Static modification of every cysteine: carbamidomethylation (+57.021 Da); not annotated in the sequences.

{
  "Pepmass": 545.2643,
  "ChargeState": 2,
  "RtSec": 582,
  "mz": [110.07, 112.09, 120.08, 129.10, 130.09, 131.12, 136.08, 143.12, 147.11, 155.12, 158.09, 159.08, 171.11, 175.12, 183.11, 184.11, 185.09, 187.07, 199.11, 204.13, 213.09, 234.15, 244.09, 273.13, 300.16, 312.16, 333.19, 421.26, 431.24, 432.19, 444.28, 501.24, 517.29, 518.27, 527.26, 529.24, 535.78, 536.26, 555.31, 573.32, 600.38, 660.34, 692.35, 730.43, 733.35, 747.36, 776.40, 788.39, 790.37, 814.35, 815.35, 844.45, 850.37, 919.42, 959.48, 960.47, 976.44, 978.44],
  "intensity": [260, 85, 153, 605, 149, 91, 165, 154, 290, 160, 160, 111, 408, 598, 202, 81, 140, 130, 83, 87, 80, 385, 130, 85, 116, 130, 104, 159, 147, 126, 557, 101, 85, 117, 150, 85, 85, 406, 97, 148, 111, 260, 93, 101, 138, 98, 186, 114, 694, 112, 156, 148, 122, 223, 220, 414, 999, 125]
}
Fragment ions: 976.44 y(9)+, 790.37 y(7)+, 129.10 y(1)-H2O+, 444.28 y(4)+, 171.11 b(2)+, 536.26 prec-H2O++, 234.15 y(2)+, 147.11 y(1)+, 919.42 y(8)+, 143.12 a(2)+, 130.09 y(1)-NH3+, 573.32 y(5)+, 733.35 y(6)+, 187.07 int GE, 244.09 int GEG, 300.16 b(3)+, 159.08 int GE-CO, 555.31 y(5)-H2O+
Possible sequences:
- LGEGCEPISK | 0.99
Error: -2.9 ppm | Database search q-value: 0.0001 | Organism: Homo sapiens | Observed mass: 1088.514 Da | Residues whose order the peaks leave open: P7-I8

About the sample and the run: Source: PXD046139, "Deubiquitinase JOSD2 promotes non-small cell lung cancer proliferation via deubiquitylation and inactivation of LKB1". Derived from Homo sapiens. Proteins were digested with trypsin. The mass spectrometer used was Q Exactive Plus, with HCD as the fragmentation method.